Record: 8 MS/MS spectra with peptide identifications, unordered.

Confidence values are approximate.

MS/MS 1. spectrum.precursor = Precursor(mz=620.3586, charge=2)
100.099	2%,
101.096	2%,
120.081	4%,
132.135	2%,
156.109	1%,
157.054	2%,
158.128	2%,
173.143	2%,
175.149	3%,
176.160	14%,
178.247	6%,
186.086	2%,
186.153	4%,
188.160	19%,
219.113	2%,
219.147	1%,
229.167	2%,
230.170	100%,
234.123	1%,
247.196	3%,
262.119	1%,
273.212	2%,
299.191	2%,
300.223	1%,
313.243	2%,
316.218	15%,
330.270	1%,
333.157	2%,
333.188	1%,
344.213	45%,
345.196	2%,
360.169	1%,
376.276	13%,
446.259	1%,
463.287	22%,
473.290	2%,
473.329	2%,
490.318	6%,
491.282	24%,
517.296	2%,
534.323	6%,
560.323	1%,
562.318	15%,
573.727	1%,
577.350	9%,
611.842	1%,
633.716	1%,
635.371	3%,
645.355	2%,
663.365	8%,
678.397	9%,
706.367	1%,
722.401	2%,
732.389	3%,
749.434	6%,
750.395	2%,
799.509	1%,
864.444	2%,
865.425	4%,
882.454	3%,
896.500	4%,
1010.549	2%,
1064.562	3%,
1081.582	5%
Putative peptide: [TMT6plex]-NFATSNK[TMT6plex] (0.99)
Modifications: a TMT 6/10/11-plex tag on the N-terminus and a TMT 6/10/11-plex tag on K7
Calculated monoisotopic mass: 1238.7025 Da
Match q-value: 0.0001
Organism: Homo sapiens
Neutral mass: 1238.703 Da
Peak assignments: intact tag 230.170; b1 344.213; b2 491.282; a2 463.287; b3 562.318; a1 316.218; y1 376.276; y3 577.350; y4 678.397; b4 663.365; y2 490.318; a3 534.323; y5 749.434; y6 896.500; immonium F 120.081; a4 635.371; b5-H2O 732.389; b6 864.444; y2-NH3 473.290; b4-H2O 645.355; a5 722.401; b5 750.395; int FA 219.113; y3-NH3 560.323; prec-NH3++ 611.842

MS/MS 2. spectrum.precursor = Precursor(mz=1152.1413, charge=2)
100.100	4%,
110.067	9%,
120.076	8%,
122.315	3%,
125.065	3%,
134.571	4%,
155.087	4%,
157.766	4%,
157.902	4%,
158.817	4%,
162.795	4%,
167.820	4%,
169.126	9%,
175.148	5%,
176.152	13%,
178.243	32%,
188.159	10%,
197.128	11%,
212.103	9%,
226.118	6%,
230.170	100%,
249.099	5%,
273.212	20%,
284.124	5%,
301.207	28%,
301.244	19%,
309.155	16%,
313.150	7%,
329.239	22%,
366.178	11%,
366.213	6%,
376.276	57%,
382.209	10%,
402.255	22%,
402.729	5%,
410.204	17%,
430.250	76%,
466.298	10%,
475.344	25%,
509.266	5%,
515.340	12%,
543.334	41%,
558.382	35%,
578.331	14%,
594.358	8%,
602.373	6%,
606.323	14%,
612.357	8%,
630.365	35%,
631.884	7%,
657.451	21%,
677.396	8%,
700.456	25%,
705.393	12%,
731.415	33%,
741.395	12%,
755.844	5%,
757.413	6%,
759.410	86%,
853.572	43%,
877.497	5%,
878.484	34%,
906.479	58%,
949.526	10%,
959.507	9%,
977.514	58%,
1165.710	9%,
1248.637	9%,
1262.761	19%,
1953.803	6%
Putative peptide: [TMT6plex]-AEISEFAPPNTPVVM[Oxidation]VK[TMT6plex] (0.99)
Modifications: a TMT 6/10/11-plex tag on the N-terminus, oxidation on M15 and a TMT 6/10/11-plex tag on K17
Calculated monoisotopic mass: 2302.2649 Da
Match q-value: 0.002
Organism: Homo sapiens
Neutral mass: 2302.268 Da
Peak assignments: intact tag 230.170; b5 759.410; b2 430.250; b6 906.479; b7 977.514; y1 376.276; y6-CH4SO 853.572; b3 543.334; y3-CH4SO 558.382; b4 630.365; a6 878.484; a5 731.415; b1 301.207; y2 475.344; a2 402.255; y4-CH4SO 657.451; a1 273.212; y10-CH4SO 1262.761; int PPNT 410.204; int PPN 309.155; int PPNTPV 606.323; a3 515.340; b5-H2O 741.395; int PV 197.128; a7 949.526; b7-H2O 959.507; y9-CH4SO 1165.710; int PN 212.103; b4-H2O 612.357; int PNT 313.150; a4 602.373

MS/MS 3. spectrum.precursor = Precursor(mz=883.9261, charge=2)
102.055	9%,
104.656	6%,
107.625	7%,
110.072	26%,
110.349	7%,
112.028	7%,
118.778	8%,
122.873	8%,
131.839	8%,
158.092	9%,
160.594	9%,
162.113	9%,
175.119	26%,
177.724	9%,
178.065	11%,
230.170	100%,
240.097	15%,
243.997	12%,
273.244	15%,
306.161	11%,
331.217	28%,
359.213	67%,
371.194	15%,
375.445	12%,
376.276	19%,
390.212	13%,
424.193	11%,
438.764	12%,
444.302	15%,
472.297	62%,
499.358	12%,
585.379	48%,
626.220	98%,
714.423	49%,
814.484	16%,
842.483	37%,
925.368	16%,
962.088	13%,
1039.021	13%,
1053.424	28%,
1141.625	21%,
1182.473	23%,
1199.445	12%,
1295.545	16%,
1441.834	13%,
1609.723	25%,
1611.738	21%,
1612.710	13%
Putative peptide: [TMT6plex]-ELLEQIADC[Carbamidomethyl]C[Carbamidomethyl]MR (0.99)
Modifications: a TMT 6/10/11-plex tag on the N-terminus, carbamidomethylation on C9 and carbamidomethylation on C10
Calculated monoisotopic mass: 1765.8364 Da
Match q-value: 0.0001
Organism: Homo sapiens
Neutral mass: 1765.838 Da
Peak assignments: intact tag 230.170; y4 626.220; b1 359.213; b2 472.297; b4 714.423; b3 585.379; b5 842.483; y8 1053.424; a1 331.217; y1 175.119; y9 1182.473; b8 1141.625; y10 1295.545; a5 814.484; y7 925.368; a2 444.302; int LEQ 371.194; y2 306.161; y1-NH3 158.092; immonium E 102.055

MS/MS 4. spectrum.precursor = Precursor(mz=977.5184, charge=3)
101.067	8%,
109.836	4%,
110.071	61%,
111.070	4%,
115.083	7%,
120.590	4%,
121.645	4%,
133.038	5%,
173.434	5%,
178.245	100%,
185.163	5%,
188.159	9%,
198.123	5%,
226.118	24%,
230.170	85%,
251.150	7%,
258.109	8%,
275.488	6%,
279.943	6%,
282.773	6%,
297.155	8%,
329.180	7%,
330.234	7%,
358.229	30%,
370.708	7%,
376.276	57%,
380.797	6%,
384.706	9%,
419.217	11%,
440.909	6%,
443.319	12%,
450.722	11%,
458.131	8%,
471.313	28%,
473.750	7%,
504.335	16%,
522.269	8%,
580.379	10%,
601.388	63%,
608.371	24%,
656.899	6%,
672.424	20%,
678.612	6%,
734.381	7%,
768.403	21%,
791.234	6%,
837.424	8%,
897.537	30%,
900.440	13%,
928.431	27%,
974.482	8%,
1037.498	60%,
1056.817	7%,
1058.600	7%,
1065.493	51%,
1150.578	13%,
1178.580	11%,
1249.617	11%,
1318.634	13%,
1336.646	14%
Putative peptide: [TMT6plex]-QLHC[Carbamidomethyl]C[Carbamidomethyl]HLASLQELVDPQAPQK[TMT6plex] (0.99)
Modifications: a TMT 6/10/11-plex tag on the N-terminus, carbamidomethylation on C4, carbamidomethylation on C5 and a TMT 6/10/11-plex tag on K21
Calculated monoisotopic mass: 2929.5308 Da
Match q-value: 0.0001
Organism: Homo sapiens
Neutral mass: 2929.533 Da
Peak assignments: intact tag 230.170; y3 601.388; immonium H 110.071; a6 1037.498; y1 376.276; b6 1065.493; b1 358.229; y6 897.537; b2 471.313; b5 928.431; b3 608.371; int PQ 226.118; b4 768.403; y4 672.424; y2 504.335; b9 1336.646; b9-H2O 1318.634; a5 900.440; a7 1150.578; a2 443.319; b7 1178.580; b8 1249.617; a3 580.379; b4++ 384.706; int HC[Carbamidomethyl]C[Carbamidomethyl] 458.131; int PQA 297.155; int QE 258.109; int PQAPQ 522.269; int LH 251.150; a1 330.234; int SLQ 329.180; int PQ-CO 198.123

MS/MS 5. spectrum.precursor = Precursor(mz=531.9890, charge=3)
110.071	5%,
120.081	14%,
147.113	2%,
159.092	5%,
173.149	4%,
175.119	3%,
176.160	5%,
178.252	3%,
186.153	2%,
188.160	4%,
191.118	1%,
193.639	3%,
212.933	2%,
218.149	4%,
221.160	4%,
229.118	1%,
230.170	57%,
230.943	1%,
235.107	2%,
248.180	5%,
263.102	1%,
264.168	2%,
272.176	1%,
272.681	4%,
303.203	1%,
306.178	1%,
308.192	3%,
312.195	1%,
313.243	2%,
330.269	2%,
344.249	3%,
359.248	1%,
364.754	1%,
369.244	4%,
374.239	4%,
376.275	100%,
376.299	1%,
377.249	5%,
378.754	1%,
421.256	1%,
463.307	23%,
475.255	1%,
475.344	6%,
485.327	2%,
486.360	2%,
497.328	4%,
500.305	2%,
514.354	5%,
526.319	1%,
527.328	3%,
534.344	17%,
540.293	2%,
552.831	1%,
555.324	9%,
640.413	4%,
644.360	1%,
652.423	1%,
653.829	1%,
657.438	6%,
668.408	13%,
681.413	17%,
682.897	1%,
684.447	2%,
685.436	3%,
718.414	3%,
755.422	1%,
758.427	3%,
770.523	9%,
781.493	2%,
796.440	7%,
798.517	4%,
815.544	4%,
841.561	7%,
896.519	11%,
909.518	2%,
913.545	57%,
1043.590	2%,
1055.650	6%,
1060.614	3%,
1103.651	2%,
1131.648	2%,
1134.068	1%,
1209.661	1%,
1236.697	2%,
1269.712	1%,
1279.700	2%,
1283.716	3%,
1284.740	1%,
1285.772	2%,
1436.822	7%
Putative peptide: [TMT6plex]-RWLLDFASK[TMT6plex] (0.99)
Modifications: a TMT 6/10/11-plex tag on the N-terminus and a TMT 6/10/11-plex tag on K9
Calculated monoisotopic mass: 1592.9444 Da
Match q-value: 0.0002
Organism: Homo sapiens
Neutral mass: 1592.945 Da
Peak assignments: y1 376.275; intact tag 230.170; b5 913.545; y2 463.307; y3 534.344; y4 681.413; immonium F 120.081; b3-NH3 668.408; b5-NH3 896.519; a4 770.523; b2-NH3 555.324; y5 796.440; a3 657.438; immonium W 159.092; b4 798.517; b6 1060.614; b3 685.436; b1++ 193.639; int DF-CO 235.107; y6 909.518; b7 1131.648; a7 1103.651; b4-NH3 781.493; b6-NH3 1043.590; y1-NH3 359.248; int DF 263.102; int LD 229.118

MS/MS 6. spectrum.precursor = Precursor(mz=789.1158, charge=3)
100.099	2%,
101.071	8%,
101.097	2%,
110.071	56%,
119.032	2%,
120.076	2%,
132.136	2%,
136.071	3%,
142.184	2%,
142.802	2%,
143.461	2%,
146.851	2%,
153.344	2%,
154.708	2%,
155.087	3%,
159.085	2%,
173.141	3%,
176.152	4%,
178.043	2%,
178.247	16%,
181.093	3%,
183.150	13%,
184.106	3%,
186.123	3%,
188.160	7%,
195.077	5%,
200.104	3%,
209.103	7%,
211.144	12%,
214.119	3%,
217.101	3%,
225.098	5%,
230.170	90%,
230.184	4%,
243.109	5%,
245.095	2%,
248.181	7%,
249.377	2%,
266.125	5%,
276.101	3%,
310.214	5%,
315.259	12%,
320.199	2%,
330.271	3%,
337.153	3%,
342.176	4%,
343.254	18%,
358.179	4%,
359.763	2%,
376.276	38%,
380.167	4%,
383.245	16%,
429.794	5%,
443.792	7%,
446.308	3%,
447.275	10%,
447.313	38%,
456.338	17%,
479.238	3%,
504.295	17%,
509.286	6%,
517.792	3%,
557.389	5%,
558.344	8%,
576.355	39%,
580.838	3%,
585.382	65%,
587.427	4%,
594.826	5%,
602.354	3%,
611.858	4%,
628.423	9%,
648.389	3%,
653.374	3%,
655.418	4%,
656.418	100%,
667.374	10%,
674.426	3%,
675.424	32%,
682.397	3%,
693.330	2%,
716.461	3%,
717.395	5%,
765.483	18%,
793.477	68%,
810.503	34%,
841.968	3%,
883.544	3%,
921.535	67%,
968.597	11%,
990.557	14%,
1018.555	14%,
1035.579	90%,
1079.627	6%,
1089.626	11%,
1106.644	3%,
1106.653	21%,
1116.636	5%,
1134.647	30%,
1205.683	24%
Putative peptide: [TMT6plex]-ILEAHQNVAQM[Oxidation]PLVEAK[TMT6plex] (0.99)
Modifications: a TMT 6/10/11-plex tag on the N-terminus, oxidation on M11 and a TMT 6/10/11-plex tag on K17
Calculated monoisotopic mass: 2364.3241 Da
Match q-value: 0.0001
Organism: Homo sapiens
Neutral mass: 2364.326 Da
Peak assignments: b4 656.418; intact tag 230.170; b7 1035.579; b5 793.477; b6 921.535; b3 585.382; immonium H 110.071; y3 576.355; y2 447.313; y1 376.276; y4 675.424; b8 1134.647; b9 1205.683; a8 1106.653; a5 765.483; b1 343.254; b2 456.338; b7-NH3 1018.555; int PL-CO 183.150; int PL 211.144; a1 315.259; y7-CH4SO 968.597; b10++ 667.374; a4 628.423; immonium Q 101.071; y3-H2O 558.344; int AH 209.103; b7-H2O++ 509.286; b8-H2O 1116.636; a3 557.389; int PLV 310.214; int QN 243.109; int HQ 266.125; int HQN 380.167; int QNV 342.176; int M[Oxidation]PL 358.179; int AQ 200.104; int QM[Oxidation] 276.101; int NV-CO 186.123; int M[Oxidation]P-CO 217.101; int NV 214.119; int HQNV 479.238; int M[Oxidation]P 245.095

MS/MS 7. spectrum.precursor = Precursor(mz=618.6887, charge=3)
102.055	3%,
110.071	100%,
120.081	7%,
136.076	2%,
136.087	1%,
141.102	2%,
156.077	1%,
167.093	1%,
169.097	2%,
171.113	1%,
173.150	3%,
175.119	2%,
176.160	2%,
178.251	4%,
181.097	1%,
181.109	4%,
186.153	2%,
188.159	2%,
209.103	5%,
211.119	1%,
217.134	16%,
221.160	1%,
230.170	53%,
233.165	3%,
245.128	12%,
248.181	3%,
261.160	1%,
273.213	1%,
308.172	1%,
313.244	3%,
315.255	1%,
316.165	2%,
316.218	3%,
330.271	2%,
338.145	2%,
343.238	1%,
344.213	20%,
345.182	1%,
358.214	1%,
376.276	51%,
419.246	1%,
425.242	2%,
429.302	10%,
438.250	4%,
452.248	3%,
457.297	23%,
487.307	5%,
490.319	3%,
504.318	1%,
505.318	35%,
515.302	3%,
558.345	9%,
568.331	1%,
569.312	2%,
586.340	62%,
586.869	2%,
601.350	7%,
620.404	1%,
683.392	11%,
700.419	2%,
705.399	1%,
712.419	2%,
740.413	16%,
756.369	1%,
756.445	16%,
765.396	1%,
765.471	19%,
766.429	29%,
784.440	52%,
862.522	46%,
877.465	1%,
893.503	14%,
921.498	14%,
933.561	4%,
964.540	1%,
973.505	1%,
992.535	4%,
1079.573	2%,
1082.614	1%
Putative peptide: [TMT6plex]-NIEPTHAPFIEK[TMT6plex] (0.99)
Modifications: a TMT 6/10/11-plex tag on the N-terminus and a TMT 6/10/11-plex tag on K12
Calculated monoisotopic mass: 1853.0453 Da
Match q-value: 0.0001
Organism: Homo sapiens
Neutral mass: 1853.044 Da
Peak assignments: immonium H 110.071; b3 586.340; intact tag 230.170; b5 784.440; y1 376.276; y5 862.522; y2 505.318; b5-H2O 766.429; b2 457.297; b1 344.213; y4 765.471; int PF-CO 217.134; a5 756.445; a6 893.503; b6 921.498; int PF 245.128; b4 683.392; a2 429.302; a3 558.345; immonium F 120.081; int HA 209.103; y2-H2O 487.307; b7 992.535; int HA-CO 181.109; y6 933.561; b6-H2O++ 452.248; a1 316.218; immonium E 102.055; int FI-CO 233.165; int AP 169.097; int AP-CO 141.102; int APF 316.165; b3-NH3 569.312; int FI 261.160; int PFI 358.214; a7 964.540; b3-H2O 568.331

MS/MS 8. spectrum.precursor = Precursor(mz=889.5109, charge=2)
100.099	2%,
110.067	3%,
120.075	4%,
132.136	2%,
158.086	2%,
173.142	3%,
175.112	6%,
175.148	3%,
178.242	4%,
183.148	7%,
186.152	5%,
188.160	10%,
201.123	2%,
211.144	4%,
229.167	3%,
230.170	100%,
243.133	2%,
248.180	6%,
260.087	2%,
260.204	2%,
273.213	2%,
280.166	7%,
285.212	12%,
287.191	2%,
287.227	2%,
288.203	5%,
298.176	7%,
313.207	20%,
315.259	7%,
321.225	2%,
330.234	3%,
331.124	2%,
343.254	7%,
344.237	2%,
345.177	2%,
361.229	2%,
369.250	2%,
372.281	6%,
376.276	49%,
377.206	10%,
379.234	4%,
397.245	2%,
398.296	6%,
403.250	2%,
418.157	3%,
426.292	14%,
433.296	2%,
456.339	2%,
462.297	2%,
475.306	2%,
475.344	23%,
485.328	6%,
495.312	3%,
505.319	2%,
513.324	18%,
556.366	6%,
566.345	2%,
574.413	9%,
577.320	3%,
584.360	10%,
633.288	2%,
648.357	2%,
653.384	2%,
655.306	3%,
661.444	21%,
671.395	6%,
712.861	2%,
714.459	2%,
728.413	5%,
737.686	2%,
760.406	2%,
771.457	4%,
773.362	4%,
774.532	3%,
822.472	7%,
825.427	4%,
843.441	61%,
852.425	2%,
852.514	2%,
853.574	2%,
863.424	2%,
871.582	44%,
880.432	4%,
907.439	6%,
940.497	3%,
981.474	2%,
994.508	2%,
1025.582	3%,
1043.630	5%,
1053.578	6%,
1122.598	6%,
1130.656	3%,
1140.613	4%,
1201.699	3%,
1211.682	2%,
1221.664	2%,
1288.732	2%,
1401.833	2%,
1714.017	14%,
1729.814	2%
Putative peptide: [TMT6plex]-M[Oxidation]LSASGDPISVVK[TMT6plex] (0.99)
Modifications: a TMT 6/10/11-plex tag on the N-terminus, oxidation on M1 and a TMT 6/10/11-plex tag on K13
Calculated monoisotopic mass: 1777.0061 Da
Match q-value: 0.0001
Organism: Homo sapiens
Neutral mass: 1777.007 Da
Peak assignments: intact tag 230.170; b7-CH4SO 843.441; y1 376.276; y6 871.582; y2 475.344; y4 661.444; b3-CH4SO 513.324; b2-CH4SO 426.292; b1 377.206; b4-CH4SO 584.360; y3 574.413; int PIS-H2O 280.166; int PIS 298.176; b5-CH4SO 671.395; b9-CH4SO 1053.578; b7 907.439; b6-CH4SO 728.413; y8 1043.630; b10-CH4SO 1140.613; b8-CH4SO 940.497; y10 1201.699; y9 1130.656; b3 577.320; y5 774.532; int SGD 260.087; int PISV 397.245; y11 1288.732; y6-H2O 853.574; a2 462.297; int ASGD 331.124; b4 648.357

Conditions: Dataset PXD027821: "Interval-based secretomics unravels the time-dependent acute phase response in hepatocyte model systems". Organism(s): Homo sapiens. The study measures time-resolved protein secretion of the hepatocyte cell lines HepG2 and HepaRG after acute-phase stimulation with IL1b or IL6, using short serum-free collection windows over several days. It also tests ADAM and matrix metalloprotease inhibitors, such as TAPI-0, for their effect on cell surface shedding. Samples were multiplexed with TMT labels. Peptides were generated by digestion with trypsin. Acquired on Q Exactive.